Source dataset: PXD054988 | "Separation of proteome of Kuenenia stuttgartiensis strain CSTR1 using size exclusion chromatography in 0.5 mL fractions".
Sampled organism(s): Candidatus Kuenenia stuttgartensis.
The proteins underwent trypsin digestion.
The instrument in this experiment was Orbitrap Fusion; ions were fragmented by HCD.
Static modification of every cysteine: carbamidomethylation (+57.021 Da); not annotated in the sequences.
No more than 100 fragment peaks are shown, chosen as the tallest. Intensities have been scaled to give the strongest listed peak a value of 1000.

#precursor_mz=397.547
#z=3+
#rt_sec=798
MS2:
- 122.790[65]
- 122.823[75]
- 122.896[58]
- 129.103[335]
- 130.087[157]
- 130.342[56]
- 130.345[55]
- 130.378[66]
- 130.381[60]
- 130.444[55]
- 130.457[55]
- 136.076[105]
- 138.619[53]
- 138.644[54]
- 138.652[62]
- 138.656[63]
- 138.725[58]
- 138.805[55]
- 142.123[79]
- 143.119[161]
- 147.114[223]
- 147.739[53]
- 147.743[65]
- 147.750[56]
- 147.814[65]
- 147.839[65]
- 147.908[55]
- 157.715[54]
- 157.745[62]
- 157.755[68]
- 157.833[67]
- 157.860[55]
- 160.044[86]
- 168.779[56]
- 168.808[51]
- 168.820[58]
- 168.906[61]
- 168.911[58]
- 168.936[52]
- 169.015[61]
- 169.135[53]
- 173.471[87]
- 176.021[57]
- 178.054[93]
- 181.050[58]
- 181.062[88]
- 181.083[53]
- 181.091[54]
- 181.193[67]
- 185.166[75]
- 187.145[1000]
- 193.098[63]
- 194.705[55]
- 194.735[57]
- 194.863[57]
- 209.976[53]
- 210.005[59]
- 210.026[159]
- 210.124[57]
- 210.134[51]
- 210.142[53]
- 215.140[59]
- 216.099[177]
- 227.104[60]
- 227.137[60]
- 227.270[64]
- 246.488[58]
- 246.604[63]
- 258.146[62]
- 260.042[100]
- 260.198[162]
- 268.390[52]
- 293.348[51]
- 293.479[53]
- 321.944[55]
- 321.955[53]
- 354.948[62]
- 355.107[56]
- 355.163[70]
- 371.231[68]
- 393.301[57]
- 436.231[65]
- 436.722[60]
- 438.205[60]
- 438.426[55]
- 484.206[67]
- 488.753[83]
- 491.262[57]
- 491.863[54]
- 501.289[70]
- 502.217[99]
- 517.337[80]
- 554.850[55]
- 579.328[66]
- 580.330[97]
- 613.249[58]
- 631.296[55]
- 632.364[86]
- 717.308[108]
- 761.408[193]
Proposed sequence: TISQEDKEIK
How sure: 99%
Close rivals: none close
Mods: none; Calculated mass: 1189.6190 Da; Intensity explained: 32%; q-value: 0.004; Protein match: Translation initiation factor IF-2 (infB, Q1Q1G5); Protein positions: 83-92; Species: Kuenenia stuttgartiensis; Residues the ladder does not order: T1-I2, S3-Q4, K7-E8
Identified fragments:
- a2, 187.145
- y1-H2O, 129.103
- y1, 147.114
- y6, 761.408
- y2, 260.198
- y1-NH3, 130.087
- int. EDKE, 502.217
- y5, 632.364
- y8++, 488.753
- y4, 517.337
- y3-H2O, 371.231
- y7-H2O++, 436.231
- y7-NH3++, 436.722
- b2, 215.140